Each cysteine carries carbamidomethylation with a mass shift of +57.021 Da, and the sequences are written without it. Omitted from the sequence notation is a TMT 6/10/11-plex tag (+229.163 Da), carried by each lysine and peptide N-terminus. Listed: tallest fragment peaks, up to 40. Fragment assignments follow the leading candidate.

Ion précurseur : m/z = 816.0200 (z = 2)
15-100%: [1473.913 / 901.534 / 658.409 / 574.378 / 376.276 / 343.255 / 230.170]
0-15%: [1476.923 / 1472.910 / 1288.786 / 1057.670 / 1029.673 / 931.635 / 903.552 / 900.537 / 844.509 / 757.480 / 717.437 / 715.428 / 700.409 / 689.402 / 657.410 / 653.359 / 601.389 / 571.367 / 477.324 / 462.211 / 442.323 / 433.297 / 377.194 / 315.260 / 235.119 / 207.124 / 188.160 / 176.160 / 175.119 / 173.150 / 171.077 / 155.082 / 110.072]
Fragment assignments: 230.17: intact tag, 315.26: a(1), 343.26: b(1), 376.28: y(1), 442.32: b(2), 477.32: y(2), 571.37: b(3), 574.38: y(3), 700.41: b(4), 931.64: y(4), 1029.67: a(5), 1057.67: b(5), 1288.79: y(7)
Interpretation: LVEEKPTK, probability 90%
Elemental formula: C66[13C]12H134N13[15N]3O20
Calculated monoisotopic mass: 1630.0274 Da
Matched intensity: 52%
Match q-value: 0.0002
Precursor neutral mass: 1630.025 Da
Residues whose order the peaks leave open: none

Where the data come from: organism=Mus musculus. Recorded for this sample: material: skeletal muscle. Protein digestion was performed with trypsin. The data come from Q Exactive HF.